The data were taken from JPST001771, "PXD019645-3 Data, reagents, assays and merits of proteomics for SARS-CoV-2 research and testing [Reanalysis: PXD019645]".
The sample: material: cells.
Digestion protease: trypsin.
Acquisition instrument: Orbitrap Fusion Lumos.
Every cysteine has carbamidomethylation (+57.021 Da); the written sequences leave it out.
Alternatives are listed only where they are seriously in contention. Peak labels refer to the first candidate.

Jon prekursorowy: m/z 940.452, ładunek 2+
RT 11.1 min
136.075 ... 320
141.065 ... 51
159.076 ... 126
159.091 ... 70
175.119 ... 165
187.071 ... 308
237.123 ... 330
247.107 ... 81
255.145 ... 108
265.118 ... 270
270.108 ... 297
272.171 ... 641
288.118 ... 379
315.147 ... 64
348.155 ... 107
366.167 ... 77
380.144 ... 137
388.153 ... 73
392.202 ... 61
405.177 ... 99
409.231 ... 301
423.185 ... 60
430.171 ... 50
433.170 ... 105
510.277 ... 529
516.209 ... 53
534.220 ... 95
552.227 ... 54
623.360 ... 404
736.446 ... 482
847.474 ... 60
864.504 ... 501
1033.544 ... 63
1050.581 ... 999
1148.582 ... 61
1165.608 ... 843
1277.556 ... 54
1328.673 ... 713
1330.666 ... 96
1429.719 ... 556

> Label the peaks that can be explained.
immonium Y: 136.075
a_2: 159.076
immonium W: 159.091
y_1: 175.119
b_2: 187.071
internal TY-CO: 237.123
internal TY-H2O: 247.107
y_2-NH3: 255.145
internal TY: 265.118
b_3-H2O: 270.108
y_2: 272.171
b_3: 288.118
internal WQ: 315.147
internal TYT-H2O: 348.155
internal TYT: 366.167
internal TYD: 380.144
y_3-NH3: 392.202
y_3: 409.231
internal DWQ: 430.171
b_4-H2O: 433.170
y_4: 510.277
b_5-H2O: 534.220
b_5: 552.227
y_5: 623.360
y_6: 736.446
y_7-NH3: 847.474
y_7: 864.504
y_8: 1050.581
y_9-NH3: 1148.582
y_9: 1165.608
y_10: 1328.673
y_11: 1429.719

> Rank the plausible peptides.
GETYTYDWQLITHPR
Confidence in the match: confident, 99%